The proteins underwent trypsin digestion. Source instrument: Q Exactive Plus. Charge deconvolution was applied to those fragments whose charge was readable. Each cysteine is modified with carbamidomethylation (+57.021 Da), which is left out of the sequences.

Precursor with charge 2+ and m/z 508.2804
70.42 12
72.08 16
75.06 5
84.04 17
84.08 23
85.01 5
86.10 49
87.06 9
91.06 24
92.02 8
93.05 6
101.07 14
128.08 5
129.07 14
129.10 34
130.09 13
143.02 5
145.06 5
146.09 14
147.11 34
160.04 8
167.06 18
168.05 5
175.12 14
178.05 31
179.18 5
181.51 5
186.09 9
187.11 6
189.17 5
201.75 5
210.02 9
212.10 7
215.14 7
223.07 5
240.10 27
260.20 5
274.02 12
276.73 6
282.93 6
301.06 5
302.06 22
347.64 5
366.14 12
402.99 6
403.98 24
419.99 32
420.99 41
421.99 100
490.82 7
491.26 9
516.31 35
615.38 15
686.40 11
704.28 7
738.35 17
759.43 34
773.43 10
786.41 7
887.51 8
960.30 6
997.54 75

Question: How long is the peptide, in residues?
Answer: Number of residues: 10.

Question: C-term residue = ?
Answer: K, that is, lysine.

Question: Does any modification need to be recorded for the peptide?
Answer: No.

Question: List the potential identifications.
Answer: QQGSVANAIK
Certainty: 99%

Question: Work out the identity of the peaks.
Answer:
- imm(V), 72.08
- imm(Q-NH3), 84.04
- imm(K-NH3), 84.08
- imm(L/I), 86.10
- imm(N), 87.06
- a_1, 101.07
- y_1-H2O, 129.10
- y_1-NH3, 130.09
- y_1, 147.11
- b_2-NH3, 240.10
- y_2, 260.20
- y_5, 516.31
- y_6, 615.38
- b_8-H2O, 738.35
- y_8, 759.43
- y_9, 887.51

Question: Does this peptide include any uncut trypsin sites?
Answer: No site was missed.

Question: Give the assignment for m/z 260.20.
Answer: The m/z 260.20 peak is y_2, meaning the last 2 residues (IK), charge 1+.

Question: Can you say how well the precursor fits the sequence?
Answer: Against the calculated m/z of 508.2802, the error is +0.4 ppm.

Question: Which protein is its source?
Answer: Outer membrane transport energization protein ExbB (SAMN05444388_11113, A0A1M5T6X2), residues 124 to 133; number of other genes with the same peptide: 1.